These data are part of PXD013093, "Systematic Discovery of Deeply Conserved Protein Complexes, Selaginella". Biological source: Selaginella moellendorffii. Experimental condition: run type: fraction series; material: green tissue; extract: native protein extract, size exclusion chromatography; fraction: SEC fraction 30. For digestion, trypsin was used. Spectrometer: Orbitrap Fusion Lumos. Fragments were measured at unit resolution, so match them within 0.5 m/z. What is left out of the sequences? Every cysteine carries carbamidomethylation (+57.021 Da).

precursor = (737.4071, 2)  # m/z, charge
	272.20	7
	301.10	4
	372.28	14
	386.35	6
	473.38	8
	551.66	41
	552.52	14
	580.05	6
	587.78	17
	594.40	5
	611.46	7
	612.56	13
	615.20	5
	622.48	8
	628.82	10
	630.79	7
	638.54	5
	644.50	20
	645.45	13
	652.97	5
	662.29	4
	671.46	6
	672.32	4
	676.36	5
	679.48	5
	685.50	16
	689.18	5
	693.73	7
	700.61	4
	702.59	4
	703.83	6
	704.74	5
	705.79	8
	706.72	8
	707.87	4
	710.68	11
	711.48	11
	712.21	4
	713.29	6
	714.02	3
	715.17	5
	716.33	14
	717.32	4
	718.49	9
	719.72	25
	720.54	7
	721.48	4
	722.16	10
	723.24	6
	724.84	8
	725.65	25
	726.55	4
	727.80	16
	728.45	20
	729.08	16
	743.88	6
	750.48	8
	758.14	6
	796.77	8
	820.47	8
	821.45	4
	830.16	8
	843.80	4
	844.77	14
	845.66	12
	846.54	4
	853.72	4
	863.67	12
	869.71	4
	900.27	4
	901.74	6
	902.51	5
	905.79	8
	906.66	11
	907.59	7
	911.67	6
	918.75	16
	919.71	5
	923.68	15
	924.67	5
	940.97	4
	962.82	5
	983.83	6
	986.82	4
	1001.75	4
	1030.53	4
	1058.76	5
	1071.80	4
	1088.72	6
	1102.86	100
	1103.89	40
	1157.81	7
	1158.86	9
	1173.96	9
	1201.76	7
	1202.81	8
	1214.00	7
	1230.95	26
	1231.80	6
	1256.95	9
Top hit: SVNAPSPAQAPPLPK
Reliability: 99%
PTMs: none; Molecular formula: C66H108N18O20; Calculated mass: 1472.7987 Da; Matched intensity: 40%; Cleavages seen: 7 of 14; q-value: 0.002; Measured neutral mass: 1472.800 Da; Termini: one end was not made by the enzyme; Residues the ladder does not order: S1-V2, P5-S6, P7-Q9, P11-L13, P14-K15
Fragment assignments:
- b(4), 372.28
- y(5), 551.66
- y(5) isotope, 552.52
- y(12)^2, 587.78
- y(6), 622.48
- y(13)^2, 644.50
- precursor-H2O^2, 728.45
- y(9)-NH3, 901.74
- b(10)-H2O, 905.79
- b(10)-NH3, 906.66
- b(10)-NH3 isotope, 907.59
- y(9), 918.75
- y(9) isotope, 919.71
- b(10), 923.68
- b(10) isotope, 924.67
- y(11), 1102.86
- y(11) isotope, 1103.89
- y(12), 1173.96
- b(13), 1230.95
- b(13) isotope, 1231.80